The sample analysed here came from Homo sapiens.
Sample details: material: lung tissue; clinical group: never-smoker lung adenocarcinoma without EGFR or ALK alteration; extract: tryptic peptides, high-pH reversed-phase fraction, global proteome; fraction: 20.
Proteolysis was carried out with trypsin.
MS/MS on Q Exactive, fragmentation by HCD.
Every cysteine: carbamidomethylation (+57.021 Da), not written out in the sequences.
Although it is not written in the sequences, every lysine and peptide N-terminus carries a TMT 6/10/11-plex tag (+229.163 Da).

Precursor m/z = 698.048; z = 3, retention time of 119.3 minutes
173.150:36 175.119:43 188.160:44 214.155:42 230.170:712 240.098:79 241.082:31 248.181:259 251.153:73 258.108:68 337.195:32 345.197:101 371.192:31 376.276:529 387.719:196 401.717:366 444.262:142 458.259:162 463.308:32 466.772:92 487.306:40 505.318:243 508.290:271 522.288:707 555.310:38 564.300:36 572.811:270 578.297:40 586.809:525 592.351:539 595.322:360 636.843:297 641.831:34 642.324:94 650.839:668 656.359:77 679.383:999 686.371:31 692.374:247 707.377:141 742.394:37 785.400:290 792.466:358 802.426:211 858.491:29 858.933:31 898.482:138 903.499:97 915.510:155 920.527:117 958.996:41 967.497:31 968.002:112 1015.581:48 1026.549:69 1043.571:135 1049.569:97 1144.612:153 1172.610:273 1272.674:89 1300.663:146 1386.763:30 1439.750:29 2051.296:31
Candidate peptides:
#1 DRATELQEQLSSEK (confidence 0.99)
Elemental formula: C82[13C]8H152N22[15N]2O32
Explained intensity: 78%
Cleavages seen: 12 of 13
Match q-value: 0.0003
From protein: A-kinase anchor protein 9 (AKAP9, Q99996)
Residues: 3145-3158
Annotated peaks: whole tag at 230.170 | QE-18 internal at 240.098 | b2(2+) at 251.153 | QE internal at 258.108 | b4(2+) at 337.195 | b1 at 345.197 | ELQ internal at 371.192 | y1 at 376.276 | b5(2+) at 401.717 | b6(2+) at 458.259 | y2-18 at 487.306 | y2 at 505.318 | b7(2+) at 522.288 | b3-17 at 555.310 | b8-17(2+) at 578.297 | b8(2+) at 586.809 | y3 at 592.351 | b9-18(2+) at 641.831 | b9-17(2+) at 642.324 | b9(2+) at 650.839 | b4-17 at 656.359 | y4 at 679.383 | precursor-17(3+) at 692.374 | b10(2+) at 707.377 | b5-17 at 785.400 | y5 at 792.466 | b5 at 802.426 | b13(2+) at 858.933 | b6-17 at 898.482 | y6-17 at 903.499 | b6 at 915.510 | y6 at 920.527 | b7-17 at 1026.549 | b7 at 1043.571 | y7 at 1049.569 | a8 at 1144.612 | b8 at 1172.610 | a9 at 1272.674 | b9 at 1300.663